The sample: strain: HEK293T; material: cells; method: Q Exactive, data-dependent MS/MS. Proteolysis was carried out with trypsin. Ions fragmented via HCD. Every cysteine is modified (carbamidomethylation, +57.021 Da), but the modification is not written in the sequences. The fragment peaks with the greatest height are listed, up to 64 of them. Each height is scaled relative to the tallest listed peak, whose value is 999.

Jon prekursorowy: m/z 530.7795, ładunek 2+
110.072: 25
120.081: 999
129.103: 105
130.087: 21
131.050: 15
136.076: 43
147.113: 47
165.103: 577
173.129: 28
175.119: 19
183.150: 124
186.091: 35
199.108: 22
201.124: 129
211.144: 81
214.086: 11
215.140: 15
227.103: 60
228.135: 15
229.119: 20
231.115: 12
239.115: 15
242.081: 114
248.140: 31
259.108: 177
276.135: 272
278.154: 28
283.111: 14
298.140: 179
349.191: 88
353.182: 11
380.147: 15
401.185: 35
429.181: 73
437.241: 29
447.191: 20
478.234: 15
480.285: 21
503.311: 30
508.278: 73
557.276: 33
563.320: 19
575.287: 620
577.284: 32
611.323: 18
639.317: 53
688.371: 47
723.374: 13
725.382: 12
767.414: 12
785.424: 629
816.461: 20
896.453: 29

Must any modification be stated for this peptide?
No reportable modification.

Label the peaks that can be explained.
147.113 (y1), 278.154 (y2), 349.191 (y3), 478.234 (y4), 575.287 (y5), 688.371 (y6), 785.424 (y7), 276.135 (b2), 129.103 (y1-H2O), 130.087 (y1-NH3), 557.276 (y5-H2O), 767.414 (y7-H2O), 896.453 (y8-NH3), 259.108 (b2-NH3), 248.140 (a2), 183.150 (internal PL-CO), 199.108 (internal PE-CO), 211.144 (internal PL), 227.103 (internal PE), 298.140 (internal PEA), 429.181 (internal PEAM), 437.241 (internal PLPE), 508.278 (internal PLPEA), 639.317 (internal PLPEAM), 120.081 (Imm-F)

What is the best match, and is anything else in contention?
#1 FQPLPEAMK: 99%